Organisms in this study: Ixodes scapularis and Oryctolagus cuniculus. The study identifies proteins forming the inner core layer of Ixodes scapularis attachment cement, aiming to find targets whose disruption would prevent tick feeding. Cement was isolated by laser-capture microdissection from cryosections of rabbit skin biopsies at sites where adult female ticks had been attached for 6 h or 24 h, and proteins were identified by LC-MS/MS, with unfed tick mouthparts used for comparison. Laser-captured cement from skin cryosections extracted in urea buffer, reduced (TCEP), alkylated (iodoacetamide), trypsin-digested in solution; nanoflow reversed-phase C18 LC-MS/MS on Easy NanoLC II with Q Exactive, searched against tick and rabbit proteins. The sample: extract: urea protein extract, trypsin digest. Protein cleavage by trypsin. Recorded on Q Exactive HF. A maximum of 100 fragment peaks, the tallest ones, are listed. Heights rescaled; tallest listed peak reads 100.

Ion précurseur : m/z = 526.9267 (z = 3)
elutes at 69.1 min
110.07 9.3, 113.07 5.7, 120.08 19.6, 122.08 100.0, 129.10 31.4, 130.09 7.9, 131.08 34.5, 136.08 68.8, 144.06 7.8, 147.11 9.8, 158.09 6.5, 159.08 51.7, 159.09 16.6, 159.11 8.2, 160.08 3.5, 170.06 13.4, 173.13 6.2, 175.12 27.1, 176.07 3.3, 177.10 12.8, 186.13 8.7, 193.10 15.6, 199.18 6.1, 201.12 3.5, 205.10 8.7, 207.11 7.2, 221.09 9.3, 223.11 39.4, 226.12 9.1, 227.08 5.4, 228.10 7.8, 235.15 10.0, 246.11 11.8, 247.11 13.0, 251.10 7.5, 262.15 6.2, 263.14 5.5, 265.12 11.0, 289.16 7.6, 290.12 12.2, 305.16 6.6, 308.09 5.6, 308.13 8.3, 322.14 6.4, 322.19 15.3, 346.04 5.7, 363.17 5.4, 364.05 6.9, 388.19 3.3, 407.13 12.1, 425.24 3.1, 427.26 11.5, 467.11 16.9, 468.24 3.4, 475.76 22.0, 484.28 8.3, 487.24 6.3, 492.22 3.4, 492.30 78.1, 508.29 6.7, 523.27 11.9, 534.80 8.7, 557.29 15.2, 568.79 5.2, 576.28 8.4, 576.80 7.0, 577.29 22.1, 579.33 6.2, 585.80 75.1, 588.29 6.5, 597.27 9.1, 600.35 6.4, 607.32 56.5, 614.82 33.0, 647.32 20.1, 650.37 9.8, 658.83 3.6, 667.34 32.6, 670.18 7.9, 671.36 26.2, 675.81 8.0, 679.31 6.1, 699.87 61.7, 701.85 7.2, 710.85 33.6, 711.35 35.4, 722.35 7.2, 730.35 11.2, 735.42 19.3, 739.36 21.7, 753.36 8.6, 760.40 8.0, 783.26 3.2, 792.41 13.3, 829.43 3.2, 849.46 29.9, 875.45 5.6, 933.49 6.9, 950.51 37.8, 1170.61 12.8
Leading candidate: TGSYGYTNKDGLFR
Probability: 0.99
Also possible: none
PTMs: none
Molecular formula: C70H103N19O23
Share of listed intensity explained: 56%
Bond coverage: 12 of 13
Protein match: Cuticular protein, putative (8052931, B7PKF3)
Position in protein: 143-156
Neutral mass: 1577.758 Da
Stretches of unproven order: G11-L12
Peaks accounted for:
ion	m/z
y4+	492.30
y10++	585.80
Imm-Y	136.08
y5+	607.32
b2+	159.08
internal SY-CO	223.11
y8+	950.51
y12++ iso1	711.35
a2+	131.08
y12++	710.85
y11++	667.34
y7+	849.46
y1+	175.12
y10-NH3++	577.29
y8++	475.76
y13++	739.36
Imm-F	120.08
y6+	735.42
internal YG-CO	193.10
y2+	322.19
y9++	557.29
internal YT-H2O	247.11
y10+	1170.61
internal GSY-H2O	290.12
b3+	246.11
y13-H2O++	730.35
internal YT	265.12
internal YG	221.09
internal GSY	308.13
b3-H2O+	228.10
internal SY	251.10
y12-H2O++	701.85
y10-H2O++	576.80
y8-NH3+	933.49
y2-NH3+	305.16
y1-NH3+	158.09
internal GYT	322.14
y7++	425.24